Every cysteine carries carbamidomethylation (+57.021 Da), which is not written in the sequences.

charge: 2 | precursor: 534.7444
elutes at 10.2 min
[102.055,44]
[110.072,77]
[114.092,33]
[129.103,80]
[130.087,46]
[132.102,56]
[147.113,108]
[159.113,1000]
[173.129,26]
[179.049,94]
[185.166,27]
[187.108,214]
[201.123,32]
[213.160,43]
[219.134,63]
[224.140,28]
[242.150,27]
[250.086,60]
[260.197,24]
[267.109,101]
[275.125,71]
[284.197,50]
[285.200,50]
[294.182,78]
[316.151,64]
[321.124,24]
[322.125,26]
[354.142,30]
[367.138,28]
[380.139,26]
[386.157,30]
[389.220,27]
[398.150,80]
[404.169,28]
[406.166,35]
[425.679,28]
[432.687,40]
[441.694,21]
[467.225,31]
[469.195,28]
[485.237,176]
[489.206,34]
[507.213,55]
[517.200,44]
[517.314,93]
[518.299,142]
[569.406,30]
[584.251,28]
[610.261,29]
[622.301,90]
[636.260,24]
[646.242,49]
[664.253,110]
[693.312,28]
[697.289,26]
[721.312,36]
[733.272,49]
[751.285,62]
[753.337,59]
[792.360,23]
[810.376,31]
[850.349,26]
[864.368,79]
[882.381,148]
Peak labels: y1 +L = 132.10; y2 +S = 219.13; y4 +HE = 485.24; y5 +H = 622.30; y6 +M = 753.34; y7 +E = 882.38; y7^2 = 441.69; b2 +SV = 187.11; b3 +E = 316.15; b5 +MH = 584.25; b6 +H = 721.31; b7 +E = 850.35; b7^2 = 425.68; b8^2 +S = 469.20; y1-H2O = 114.09; y2-H2O = 201.12; y4-H2O = 467.23; y7-H2O = 864.37; y7-H2O^2 = 432.69; a2 = 159.11; a6 = 693.31; int(HE) = 267.11; int(HH) = 275.13; int(HES) = 354.14; int(EMH-H2O) = 380.14; int(HHE-H2O) = 386.16; int(EMH) = 398.15; int(HHE) = 404.17; int(MHH) = 406.17; Imm-E = 102.06; Imm-H = 110.07
Peptide call: SVEMHHESL 99%
Mods: none; Chemical formula: C44H69N13O16S; Calculated monoisotopic mass: 1067.4706 Da; Precursor mass error: +3.4 ppm; Bonds covered: 7 of 8; Neutral mass: 1067.474 Da; Peptide ends: one end was not made by the enzyme; Residues whose order the peaks leave open: S1-V2

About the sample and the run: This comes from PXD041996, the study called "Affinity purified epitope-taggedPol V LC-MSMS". This sample is of Arabidopsis thaliana origin. Recorded for this sample: strain: T87 cell line; material: cultured cells; genotype: stably expressing 3xFLAG-10xHis-NRPE1 and GFP; extract: anti-FLAG affinity purified Pol V complex; medium: JPL3 medium. Enzyme: trypsin. For these measurements the instrument was Q Exactive and fragmentation was done by HCD.